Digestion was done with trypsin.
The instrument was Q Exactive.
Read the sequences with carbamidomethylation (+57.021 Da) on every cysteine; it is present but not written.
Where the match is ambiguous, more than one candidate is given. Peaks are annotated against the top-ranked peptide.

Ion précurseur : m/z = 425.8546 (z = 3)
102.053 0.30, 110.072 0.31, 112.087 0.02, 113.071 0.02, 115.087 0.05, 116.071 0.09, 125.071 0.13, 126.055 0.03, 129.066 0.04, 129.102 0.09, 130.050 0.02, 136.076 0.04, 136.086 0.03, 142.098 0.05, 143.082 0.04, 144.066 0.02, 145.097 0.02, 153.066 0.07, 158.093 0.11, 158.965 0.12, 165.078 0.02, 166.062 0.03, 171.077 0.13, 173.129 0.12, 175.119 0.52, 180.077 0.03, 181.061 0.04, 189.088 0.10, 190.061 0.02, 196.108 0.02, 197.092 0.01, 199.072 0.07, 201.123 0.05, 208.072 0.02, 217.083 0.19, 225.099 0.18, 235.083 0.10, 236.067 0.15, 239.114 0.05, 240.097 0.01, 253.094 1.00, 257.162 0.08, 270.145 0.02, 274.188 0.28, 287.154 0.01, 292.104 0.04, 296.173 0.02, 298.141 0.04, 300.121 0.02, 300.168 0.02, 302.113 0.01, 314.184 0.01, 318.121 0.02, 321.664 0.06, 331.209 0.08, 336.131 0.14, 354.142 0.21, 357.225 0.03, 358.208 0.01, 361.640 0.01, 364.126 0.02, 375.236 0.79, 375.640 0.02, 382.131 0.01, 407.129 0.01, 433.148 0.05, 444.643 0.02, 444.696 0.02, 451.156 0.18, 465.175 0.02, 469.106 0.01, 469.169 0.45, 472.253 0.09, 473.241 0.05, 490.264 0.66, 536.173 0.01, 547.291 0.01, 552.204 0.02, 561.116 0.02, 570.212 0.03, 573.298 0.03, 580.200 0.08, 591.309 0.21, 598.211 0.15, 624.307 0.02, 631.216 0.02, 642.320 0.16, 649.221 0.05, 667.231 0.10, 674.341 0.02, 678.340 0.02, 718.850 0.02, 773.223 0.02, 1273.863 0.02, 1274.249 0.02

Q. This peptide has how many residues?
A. Its length is 11 residues.

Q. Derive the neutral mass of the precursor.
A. With 1.00728 as the proton mass, (m/z − 1.00728) × 3 = 1274.542 Da.

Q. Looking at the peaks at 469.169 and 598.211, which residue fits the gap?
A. The spacing comes out at 129.042. That corresponds to glutamate (E), residue mass 129.043.

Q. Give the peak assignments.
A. 253.094 (b2) | 375.236 (y3) | 490.264 (y4) | 175.119 (y1) | 469.169 (b4) | 110.072 (imm. H) | 274.188 (y2) | 354.142 (b3) | 591.309 (y5) | 217.083 (internal TD) | 225.099 (a2) | 598.211 (b5) | 336.131 (b3-H2O) | 171.077 (internal ST-H2O) | 173.129 (internal TV-CO) | 158.093 (y1-NH3) | 189.088 (internal ST) | 235.083 (b2-H2O) | 667.231 (b6-H2O) | 472.253 (y4-H2O) | 257.162 (y2-NH3) | 580.200 (b5-H2O) | 199.072 (internal TD-H2O) | 201.123 (internal TV) | 473.241 (y4-NH3) | 239.114 (internal HT) | 570.212 (a5) | 573.298 (y5-H2O) | 357.225 (y3-H2O) | 678.340 (y6) | 112.087 (imm. R-NH3) | 287.154 (y5-H2O^2) | 358.208 (y3-NH3)

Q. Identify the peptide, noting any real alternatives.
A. DHTDESTDTVR
Confidence: 0.99

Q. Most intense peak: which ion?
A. The ion at m/z 253.094 is b2, corresponding to the first 2 residues (DH), charge 1+.

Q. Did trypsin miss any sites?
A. The peptide contains none.

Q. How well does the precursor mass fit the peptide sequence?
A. Error in ppm: +3.5 (calculated m/z 425.8531).